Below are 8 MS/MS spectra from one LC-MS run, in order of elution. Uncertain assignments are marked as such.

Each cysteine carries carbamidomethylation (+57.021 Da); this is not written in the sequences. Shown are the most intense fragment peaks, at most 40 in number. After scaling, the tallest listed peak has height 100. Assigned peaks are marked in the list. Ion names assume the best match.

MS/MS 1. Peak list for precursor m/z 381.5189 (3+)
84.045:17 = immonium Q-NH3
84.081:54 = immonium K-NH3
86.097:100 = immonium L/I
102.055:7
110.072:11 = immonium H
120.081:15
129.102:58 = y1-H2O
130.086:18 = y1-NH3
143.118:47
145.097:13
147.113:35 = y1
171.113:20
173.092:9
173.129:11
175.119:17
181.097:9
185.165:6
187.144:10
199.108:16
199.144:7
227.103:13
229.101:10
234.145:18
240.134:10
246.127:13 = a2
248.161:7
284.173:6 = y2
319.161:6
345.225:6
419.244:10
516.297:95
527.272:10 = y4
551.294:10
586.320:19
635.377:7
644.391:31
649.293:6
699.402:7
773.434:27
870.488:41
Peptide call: CIDQVGWHK - 90%
PTMs: only the fixed ones
Calculated mass: 1141.5339 Da
Residues whose order the peaks leave open: C1-V5, G6-W7
Likely co-fragmented peptide: GLTPEKPMIR (3+, m/z 381.22): b2 171.113; y1 175.119; y3 419.244; y4 516.297; y5 644.391; y6 773.434; y7 870.488

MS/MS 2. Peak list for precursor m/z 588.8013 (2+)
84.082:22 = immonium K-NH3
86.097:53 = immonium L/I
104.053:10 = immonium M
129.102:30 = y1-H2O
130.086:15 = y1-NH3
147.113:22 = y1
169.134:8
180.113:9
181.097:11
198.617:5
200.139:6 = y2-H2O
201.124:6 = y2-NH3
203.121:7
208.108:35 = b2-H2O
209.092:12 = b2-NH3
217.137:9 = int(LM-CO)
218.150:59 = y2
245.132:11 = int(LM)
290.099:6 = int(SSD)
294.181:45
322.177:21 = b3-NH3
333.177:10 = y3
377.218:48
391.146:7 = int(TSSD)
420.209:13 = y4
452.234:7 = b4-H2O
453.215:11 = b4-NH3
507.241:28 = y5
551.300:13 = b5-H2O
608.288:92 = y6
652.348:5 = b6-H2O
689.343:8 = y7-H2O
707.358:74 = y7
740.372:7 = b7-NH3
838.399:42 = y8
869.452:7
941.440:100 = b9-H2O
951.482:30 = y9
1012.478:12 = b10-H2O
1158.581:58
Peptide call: QPLMVTSSDAK - 99%
PTMs: none
Calculated mass: 1175.5856 Da
Residues whose order the peaks leave open: Q1-P2

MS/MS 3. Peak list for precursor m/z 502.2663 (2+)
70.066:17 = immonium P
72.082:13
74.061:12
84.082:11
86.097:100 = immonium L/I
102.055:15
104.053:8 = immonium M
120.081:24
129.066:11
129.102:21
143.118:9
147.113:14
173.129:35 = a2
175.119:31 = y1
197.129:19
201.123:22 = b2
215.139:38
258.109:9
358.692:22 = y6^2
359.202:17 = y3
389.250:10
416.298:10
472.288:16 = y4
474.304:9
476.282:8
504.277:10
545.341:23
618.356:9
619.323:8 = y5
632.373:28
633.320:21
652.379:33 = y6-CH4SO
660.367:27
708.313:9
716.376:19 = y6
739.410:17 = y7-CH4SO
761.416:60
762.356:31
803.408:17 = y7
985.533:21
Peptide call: SLSPM[Oxidation]IPSR - 99%
PTMs: oxidation on M5
Calculated mass: 1002.5168 Da
Residues whose order the peaks leave open: S1-L2, P7-S8

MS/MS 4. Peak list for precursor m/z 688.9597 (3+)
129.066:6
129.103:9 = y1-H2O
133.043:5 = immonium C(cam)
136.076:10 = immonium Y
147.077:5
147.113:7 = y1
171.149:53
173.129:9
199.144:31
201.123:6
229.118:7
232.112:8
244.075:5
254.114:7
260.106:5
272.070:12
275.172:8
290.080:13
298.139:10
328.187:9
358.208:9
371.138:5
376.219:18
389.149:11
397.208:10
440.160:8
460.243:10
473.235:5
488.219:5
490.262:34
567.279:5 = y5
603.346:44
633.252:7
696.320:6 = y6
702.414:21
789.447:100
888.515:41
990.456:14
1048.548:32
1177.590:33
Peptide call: TQHSVCDYNTYEGFESK - 60%
Likely co-fragmented peptide: VVECVSVINTGAK (2+, m/z 688.37): b2 199.144; y3 275.172; b3 328.187; y4 376.219; b4 488.219; y5 490.262; y6 603.346; y7 702.414; y8 789.447; y9 888.515; y10 1048.548; y11 1177.590

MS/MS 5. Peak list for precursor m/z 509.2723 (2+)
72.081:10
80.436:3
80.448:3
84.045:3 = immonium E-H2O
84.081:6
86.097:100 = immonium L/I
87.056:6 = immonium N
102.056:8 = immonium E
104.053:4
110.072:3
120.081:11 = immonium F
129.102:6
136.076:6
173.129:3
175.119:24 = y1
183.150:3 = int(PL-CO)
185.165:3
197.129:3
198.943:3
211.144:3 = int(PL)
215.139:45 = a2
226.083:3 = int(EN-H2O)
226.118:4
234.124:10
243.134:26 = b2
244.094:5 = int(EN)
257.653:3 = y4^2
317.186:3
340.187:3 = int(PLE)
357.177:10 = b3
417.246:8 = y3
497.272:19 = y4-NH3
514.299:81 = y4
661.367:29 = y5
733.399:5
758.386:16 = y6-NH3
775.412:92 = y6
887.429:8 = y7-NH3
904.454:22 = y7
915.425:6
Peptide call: LENFPLER - 99%
PTMs: none
Calculated mass: 1016.5291 Da
Residues whose order the peaks leave open: L6-E7

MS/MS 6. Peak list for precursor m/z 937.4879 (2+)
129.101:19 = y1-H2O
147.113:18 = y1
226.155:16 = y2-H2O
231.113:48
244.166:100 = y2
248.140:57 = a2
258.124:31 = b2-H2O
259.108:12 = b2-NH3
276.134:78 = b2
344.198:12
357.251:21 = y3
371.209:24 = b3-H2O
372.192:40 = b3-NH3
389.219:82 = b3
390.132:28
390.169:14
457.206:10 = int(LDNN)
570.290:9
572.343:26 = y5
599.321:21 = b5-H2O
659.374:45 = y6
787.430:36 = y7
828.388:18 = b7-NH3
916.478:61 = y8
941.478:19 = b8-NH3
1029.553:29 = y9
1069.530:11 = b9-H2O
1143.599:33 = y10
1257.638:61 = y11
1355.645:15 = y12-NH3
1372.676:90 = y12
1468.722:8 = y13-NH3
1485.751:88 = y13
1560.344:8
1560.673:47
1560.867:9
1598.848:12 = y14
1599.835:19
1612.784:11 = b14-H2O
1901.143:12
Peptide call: QFILDNNLEQSSQLPK - 99%
PTMs: none
Calculated mass: 1872.9581 Da
Residues whose order the peaks leave open: Q1-F2, S12-Q13

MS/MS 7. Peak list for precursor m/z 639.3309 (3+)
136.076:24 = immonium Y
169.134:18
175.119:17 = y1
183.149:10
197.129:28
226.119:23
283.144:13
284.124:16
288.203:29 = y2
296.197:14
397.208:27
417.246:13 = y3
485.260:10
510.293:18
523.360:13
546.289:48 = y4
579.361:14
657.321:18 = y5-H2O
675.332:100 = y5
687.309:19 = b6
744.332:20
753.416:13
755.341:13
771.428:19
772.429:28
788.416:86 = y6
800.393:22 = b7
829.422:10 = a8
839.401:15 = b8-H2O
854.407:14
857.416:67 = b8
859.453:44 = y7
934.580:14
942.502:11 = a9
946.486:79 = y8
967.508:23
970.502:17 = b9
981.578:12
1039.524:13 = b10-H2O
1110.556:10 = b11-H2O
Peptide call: IEGHSYLGISALEEEIR - 99%
PTMs: none
Calculated mass: 1914.9687 Da
Residues whose order the peaks leave open: I1-Y6

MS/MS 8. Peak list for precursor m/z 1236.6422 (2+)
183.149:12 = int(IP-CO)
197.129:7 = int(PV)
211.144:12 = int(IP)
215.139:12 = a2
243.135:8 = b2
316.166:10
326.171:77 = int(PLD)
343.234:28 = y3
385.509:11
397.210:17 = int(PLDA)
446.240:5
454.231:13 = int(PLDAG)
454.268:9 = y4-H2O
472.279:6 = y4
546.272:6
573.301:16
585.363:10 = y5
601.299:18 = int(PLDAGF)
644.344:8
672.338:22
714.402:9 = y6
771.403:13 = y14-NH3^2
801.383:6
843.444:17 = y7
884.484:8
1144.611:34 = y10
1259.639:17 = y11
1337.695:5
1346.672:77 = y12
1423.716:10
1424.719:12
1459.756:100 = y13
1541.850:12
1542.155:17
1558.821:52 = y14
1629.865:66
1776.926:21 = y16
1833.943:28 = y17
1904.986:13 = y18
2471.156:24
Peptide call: EIPLDAGFAVLSDSTLEELEPVK - 99%
PTMs: none
Calculated mass: 2471.2683 Da
Residues whose order the peaks leave open: E1-I2, P3-D5, F8-A9, S14-L16, P21-K23

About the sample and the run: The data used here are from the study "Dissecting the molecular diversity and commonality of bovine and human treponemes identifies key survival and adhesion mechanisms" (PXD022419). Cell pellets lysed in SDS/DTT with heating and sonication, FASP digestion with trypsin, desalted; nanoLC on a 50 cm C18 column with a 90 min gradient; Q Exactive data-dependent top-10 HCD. The sample: organism: Treponema phagedenis; material: cell pellet. Digestion enzyme: trypsin. Note that the instrument was Q Exactive.